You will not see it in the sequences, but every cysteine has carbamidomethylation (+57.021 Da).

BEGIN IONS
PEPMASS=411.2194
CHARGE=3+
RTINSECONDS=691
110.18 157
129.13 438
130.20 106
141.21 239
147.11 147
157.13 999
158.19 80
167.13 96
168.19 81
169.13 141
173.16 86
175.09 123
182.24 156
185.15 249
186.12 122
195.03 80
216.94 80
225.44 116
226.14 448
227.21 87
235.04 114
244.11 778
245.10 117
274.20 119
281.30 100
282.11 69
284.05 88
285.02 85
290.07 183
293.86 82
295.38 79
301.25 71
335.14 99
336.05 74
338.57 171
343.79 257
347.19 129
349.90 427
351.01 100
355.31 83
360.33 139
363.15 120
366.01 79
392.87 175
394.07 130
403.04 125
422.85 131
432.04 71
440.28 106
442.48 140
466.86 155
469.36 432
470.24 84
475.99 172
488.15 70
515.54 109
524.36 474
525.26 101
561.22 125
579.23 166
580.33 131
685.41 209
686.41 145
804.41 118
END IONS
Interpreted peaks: y1 147.11, y2 244.11, y4 469.36, y6 685.41, y8++ 440.28, y9++ 475.99, y10++ 524.36, y10+++ 349.90, b2 185.15, b6++ 274.20, y1-H2O 129.13, y2-H2O 226.14, b2-H2O 167.13, a2 157.13, immonium H 110.18, y4 M+1 470.24
Call: ALPAGHSEPQPK (0.99)
Calculated monoisotopic mass: 1230.6357 Da
Matched intensity: 49%
Cleavages seen: 7 of 11
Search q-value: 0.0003
Precursor neutral mass: 1230.636 Da
Residues the ladder does not order: A1-L2, G5-H6, S7-E8, P9-Q10

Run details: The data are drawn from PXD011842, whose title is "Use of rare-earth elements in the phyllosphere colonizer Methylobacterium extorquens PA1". The sample was prepared from Methylorubrum extorquens PA1. The digestion used trypsin. The instrument in this experiment was Orbitrap Fusion; ions were fragmented by HCD. Fragment tolerance: 0.5 m/z.